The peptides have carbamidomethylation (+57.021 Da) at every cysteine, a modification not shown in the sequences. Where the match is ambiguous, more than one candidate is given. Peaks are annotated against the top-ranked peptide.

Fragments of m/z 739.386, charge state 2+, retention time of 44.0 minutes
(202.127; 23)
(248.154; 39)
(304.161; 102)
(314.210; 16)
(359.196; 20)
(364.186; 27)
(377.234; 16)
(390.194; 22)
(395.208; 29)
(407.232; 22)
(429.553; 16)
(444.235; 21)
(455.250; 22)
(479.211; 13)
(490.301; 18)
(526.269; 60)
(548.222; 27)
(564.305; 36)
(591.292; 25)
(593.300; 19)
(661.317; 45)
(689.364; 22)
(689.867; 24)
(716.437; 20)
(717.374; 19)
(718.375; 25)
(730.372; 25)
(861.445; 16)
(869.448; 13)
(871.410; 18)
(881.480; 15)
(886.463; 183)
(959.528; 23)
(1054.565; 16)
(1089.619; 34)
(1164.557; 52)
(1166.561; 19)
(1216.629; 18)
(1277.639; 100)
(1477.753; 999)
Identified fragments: 304.161 (y2) | 548.222 (y4) | 661.317 (y5) | 395.208 (y6^2) | 886.463 (y7) | 1164.557 (y9) | 1277.639 (y10) | 314.210 (b3) | 689.364 (b6) | 869.448 (y7-17) | 730.372 (precursor-18^2) | 1477.753 (precursor)
What it could be:
1) TVIDYPKIDEER - 0.90
Mods: none
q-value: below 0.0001

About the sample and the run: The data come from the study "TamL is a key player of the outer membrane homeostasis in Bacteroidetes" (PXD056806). This one is from Flavobacterium johnsoniae. Sample details: medium: CYE medium. Cleaved with trypsin. Spectra were acquired on timsTOF Pro.